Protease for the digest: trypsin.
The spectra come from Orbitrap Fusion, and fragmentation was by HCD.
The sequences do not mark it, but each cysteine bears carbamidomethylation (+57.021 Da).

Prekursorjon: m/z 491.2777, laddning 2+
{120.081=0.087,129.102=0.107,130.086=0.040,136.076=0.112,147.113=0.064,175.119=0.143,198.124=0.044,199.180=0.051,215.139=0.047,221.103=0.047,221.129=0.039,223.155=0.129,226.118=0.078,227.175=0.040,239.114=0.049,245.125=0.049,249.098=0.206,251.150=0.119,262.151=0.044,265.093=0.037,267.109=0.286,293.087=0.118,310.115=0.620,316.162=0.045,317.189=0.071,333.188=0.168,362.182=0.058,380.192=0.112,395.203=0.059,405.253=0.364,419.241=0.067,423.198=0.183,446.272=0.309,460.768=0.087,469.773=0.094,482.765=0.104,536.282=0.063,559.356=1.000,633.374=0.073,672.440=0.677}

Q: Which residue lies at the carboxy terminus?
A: Arginine, i.e. R.

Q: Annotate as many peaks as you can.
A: 175.119 y1 +R, 262.151 y2 +S, 333.188 y3 +A, 446.272 y4 +L, 559.356 y5 +L, 672.440 y6 +I, 405.253 y7²⁺ +H, 310.115 b2 +(carb)-EH, 423.198 b3 +I, 536.282 b4 +L, 245.125 y2-NH3, 316.162 y3-NH3, 395.203 a3, 482.765 precursor-NH3²⁺, 199.180 int. IL-CO, 223.155 int. HI-CO, 227.175 int. IL, 251.150 int. HI

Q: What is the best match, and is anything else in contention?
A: (carb)-EHILLASR, highly likely, 90%

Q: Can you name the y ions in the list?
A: y1, y2, y3, y4, y5, y6 and y7.

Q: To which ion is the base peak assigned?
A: Peak m/z 559.356 -> y5: the last 5 residues (LLASR), charge 1+.

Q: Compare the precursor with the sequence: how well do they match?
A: The theoretical value, m/z 491.2774, yields a relative error of +0.5 ppm.

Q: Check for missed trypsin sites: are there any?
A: None were missed.